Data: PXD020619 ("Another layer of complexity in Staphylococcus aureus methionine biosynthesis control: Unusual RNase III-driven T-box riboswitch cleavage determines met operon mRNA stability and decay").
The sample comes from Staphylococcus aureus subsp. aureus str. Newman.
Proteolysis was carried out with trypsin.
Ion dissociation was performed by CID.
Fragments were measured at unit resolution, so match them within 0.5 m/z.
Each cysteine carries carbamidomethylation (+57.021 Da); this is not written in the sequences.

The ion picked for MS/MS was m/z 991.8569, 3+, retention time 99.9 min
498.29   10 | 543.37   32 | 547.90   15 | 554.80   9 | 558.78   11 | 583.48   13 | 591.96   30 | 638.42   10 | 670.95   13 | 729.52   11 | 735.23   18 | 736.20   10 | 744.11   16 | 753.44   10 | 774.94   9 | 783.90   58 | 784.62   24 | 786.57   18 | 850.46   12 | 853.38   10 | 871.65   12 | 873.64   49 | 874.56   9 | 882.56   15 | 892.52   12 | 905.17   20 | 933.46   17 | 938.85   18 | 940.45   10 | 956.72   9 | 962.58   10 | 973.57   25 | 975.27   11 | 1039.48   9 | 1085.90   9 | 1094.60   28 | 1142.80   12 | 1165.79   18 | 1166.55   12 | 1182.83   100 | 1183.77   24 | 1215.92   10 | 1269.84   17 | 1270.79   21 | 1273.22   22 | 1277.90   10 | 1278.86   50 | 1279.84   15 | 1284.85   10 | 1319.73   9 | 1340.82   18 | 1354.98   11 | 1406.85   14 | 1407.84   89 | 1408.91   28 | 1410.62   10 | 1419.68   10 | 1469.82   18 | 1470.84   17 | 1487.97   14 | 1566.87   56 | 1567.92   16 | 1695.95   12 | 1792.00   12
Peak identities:
543.37  y5+
729.52  y7+ +GE
786.57  y8+ +G
873.64  y9+ +S
1182.83  y12+ +PVL
591.96  y12++
1269.84  y13+ +S
1340.82  y14+ +A
670.95  y14++
1469.82  y15+ +E
1566.87  y16+ +P
783.90  y16++
1695.95  y17+ +E
905.17  y18++ +I
1273.22  y25++
1354.98  y26++ +Y
1419.68  y27++ +E
753.44  b6+
882.56  b7+ +E
547.90  b9++ +IV
1165.79  b10+ +A
583.48  b10++
1278.86  b11+ +I
1407.84  b12+ +E
853.38  b15++ +PEA
1792.00  b16+ +S
1487.97  b13-NH3+
1142.80  b22-H2O++
498.29  b8++ or a4+
1085.90  b20-H2O++ or y11+
1094.60  b9+ or b20++
1410.62  b27++ or y27-H2O++
874.56  y9+ iso1
1183.77  y12+ iso1
1279.84  b11+ iso1
1408.91  b12+ iso1
1470.84  y15+ iso1
1567.92  y16+ iso1
Ranking:
* K(+8)EYPNIEIVAIEPEASPVLSGGEPGPHK(+8): near certain, 99%
Chemical formula: C121[13C]12H209N29[15N]4O43
Calculated monoisotopic mass: 2972.5466 Da
Precursor mass error: +0.8 ppm
Matched intensity: 73%
Stretches of unproven order: P4-I6, I8-V9, P17-L19, G22-E23, P24-K28